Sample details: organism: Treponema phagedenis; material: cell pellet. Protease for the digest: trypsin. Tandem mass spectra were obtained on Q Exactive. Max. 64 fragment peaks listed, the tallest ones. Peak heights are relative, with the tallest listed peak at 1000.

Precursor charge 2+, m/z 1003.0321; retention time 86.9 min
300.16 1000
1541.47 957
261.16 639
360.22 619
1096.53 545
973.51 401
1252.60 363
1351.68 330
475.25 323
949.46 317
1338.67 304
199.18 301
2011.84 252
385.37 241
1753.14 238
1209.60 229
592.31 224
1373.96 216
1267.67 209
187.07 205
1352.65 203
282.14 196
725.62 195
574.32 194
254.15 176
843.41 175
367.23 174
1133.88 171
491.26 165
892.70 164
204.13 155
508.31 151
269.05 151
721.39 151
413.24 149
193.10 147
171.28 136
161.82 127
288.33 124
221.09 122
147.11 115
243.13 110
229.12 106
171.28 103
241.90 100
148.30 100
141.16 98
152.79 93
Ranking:
  EGIIIQVTDDTVFVDVGGK (confident)
Formula: C89H145N21O31
Calculated mass: 2004.0415 Da
Backbone bonds with an ion: 12 of 18
Source protein: Cytidylate kinase (rpsA, A0A0B7GP67)
Residues: 266-284
Neutral mass: 2004.050 Da
Annotation: 147.11 -> y1, 204.13 -> y2, 261.16 -> y3, 360.22 -> y4, 475.25 -> y5, 574.32 -> y6, 721.39 -> y7, 1252.60 -> y12, 1351.68 -> y13, 187.07 -> b2, 300.16 -> b3, 413.24 -> b4, 282.14 -> b3-H2O, 508.31 -> b5-H2O